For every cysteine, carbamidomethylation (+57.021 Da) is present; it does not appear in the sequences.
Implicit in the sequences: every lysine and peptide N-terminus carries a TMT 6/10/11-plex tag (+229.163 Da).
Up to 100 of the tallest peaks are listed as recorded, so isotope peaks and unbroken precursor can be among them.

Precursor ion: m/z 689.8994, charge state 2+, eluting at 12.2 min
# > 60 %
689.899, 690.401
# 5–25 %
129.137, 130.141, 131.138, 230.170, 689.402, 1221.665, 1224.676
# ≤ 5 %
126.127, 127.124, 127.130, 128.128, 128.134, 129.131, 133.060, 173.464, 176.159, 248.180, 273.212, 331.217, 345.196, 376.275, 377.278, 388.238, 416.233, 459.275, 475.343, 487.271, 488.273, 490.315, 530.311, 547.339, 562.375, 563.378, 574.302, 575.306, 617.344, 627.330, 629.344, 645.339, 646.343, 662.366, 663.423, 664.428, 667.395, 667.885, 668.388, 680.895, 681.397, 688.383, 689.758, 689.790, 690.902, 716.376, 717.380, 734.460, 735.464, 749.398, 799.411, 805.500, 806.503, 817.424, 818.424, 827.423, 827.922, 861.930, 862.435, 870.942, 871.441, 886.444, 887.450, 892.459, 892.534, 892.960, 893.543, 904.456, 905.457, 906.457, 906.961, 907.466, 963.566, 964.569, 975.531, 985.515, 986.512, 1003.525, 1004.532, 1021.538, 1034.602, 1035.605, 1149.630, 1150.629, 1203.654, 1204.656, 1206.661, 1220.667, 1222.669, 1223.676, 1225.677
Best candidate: DAASAATSVK, very strong, 99%
Mods: only the fixed ones; Monoisotopic mass: 1377.7869 Da; Explained intensity: 82%; Cleavages seen: 9 of 9; Protein match: General negative regulator of transcription subunit 4 (CTHT_0043390, G0S8U0); Location: 562-571; Organism: Chaetomium thermophilum; Order not fixed by the main ion series: none
Peak identities: 126.127 = tag reporter | 127.124 = tag reporter | 127.130 = tag reporter | 128.128 = tag reporter | 128.134 = tag reporter | 129.131 = tag reporter | 129.137 = tag reporter | 130.141 = tag reporter | 131.138 = tag reporter | 230.170 = intact tag | 345.196 = b(1) | 376.275 = y(1) | 377.278 = y(1) M+1 | 388.238 = a(2) | 416.233 = b(2) | 459.275 = a(3) | 475.343 = y(2) | 487.271 = b(3) | 488.273 = b(3) M+1 | 562.375 = y(3) | 563.378 = y(3) M+1 | 574.302 = b(4) | 575.306 = b(4) M+1 | 617.344 = a(5) | 627.330 = b(5)-H2O | 645.339 = b(5) | 646.343 = b(5) M+1 | 663.423 = y(4) | 664.428 = y(4) M+1 | 680.895 = prec-H2O²⁺ | 681.397 = prec-H2O²⁺ M+1 | 688.383 = a(6) | 689.899 = prec²⁺ | 690.401 = prec²⁺ M+1 | 690.902 = prec²⁺ M+2 | 716.376 = b(6) | 717.380 = b(6) M+1 | 734.460 = y(5) | 735.464 = y(5) M+1 | 799.411 = b(7)-H2O | 805.500 = y(6) | 806.503 = y(6) M+1 | 817.424 = b(7) | 818.424 = b(7) M+1 | 886.444 = b(8)-H2O | 887.450 = b(8)-H2O M+1 | 892.534 = y(7) | 893.543 = y(7) M+1 | 904.456 = b(8) | 905.457 = b(8) M+1 | 963.566 = y(8) | 964.569 = y(8) M+1 | 975.531 = a(9) | 985.515 = b(9)-H2O | 986.512 = b(9)-H2O M+1 | 1003.525 = b(9) | 1004.532 = b(9) M+1 | 1034.602 = y(9) | 1035.605 = y(9) M+1

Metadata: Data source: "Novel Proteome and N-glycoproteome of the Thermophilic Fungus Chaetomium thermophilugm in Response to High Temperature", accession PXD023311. This sample is of Thermochaetoides thermophila origin. The sample: strain: CGMCC 3.17990; material: mycelium; medium: CCM medium; time: 3 days growth; temperature: 30, 50 and 55 °C mixed in one TMT set; fraction: 18. The peptides come from proteins digested with trypsin. Which instrument and fragmentation? Q Exactive Plus and HCD.